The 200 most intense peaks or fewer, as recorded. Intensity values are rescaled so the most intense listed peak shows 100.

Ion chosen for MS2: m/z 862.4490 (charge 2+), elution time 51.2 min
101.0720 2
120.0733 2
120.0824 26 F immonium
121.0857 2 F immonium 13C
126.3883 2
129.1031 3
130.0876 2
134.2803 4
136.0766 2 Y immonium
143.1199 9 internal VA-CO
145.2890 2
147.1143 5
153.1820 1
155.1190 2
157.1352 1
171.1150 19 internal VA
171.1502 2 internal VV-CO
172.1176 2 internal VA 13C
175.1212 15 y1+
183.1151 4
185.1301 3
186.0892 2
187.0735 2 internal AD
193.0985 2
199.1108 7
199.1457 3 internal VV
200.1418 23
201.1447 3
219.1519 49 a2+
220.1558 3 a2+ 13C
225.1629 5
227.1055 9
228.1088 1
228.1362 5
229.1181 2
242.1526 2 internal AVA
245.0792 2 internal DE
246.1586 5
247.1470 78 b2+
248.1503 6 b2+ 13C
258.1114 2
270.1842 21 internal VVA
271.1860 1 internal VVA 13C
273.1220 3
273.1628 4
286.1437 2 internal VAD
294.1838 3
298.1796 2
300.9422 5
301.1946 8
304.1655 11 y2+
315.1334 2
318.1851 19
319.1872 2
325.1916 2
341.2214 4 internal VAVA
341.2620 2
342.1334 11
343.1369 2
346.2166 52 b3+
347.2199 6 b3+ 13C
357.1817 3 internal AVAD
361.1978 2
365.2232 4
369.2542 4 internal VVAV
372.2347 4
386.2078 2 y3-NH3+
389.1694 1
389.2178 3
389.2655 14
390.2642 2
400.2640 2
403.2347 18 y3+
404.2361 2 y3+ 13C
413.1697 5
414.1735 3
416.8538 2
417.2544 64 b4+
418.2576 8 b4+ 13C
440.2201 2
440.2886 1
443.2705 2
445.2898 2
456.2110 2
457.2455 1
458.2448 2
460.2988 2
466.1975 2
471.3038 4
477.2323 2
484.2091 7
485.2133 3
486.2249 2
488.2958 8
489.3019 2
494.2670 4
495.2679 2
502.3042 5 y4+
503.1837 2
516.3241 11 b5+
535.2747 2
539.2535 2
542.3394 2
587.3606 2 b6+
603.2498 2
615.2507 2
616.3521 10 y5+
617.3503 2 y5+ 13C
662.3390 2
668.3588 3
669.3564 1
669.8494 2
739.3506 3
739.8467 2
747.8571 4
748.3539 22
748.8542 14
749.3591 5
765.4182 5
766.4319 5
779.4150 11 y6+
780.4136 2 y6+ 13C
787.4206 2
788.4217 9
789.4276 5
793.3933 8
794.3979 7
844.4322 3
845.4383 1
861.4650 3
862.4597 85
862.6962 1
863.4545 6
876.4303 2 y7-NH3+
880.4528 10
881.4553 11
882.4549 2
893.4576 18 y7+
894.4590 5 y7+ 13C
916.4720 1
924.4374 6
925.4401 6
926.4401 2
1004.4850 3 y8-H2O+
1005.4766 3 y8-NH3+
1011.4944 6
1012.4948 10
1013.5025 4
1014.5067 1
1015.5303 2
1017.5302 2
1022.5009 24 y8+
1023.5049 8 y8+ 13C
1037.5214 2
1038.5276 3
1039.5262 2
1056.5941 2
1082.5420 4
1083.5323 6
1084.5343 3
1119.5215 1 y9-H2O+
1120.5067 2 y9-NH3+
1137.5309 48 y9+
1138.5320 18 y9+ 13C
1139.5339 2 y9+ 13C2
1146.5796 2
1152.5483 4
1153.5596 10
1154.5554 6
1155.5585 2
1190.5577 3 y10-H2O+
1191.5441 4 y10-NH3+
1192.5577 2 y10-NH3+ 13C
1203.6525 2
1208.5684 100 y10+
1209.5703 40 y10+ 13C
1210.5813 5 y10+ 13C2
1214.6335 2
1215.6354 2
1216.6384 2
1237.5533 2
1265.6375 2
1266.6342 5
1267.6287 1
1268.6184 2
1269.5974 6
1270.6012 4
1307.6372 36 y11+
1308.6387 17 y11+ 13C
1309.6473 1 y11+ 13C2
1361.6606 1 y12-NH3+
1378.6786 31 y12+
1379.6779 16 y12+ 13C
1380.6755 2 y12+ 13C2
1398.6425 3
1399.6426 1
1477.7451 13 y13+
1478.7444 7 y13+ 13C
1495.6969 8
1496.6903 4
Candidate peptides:
1) FVVAVADENYNVVER - 99%
Calculated monoisotopic mass: 1722.8577 Da
Precursor error: +14.9 ppm
Matched intensity: 59%

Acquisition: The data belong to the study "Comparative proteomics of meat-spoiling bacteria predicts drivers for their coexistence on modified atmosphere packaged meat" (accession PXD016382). Recorded for this sample: material: bacterial cells; medium: meat simulation medium; time: exponential growth phase. Digest: trypsin. The spectra come from Q Exactive HF-X, and fragmentation was by HCD.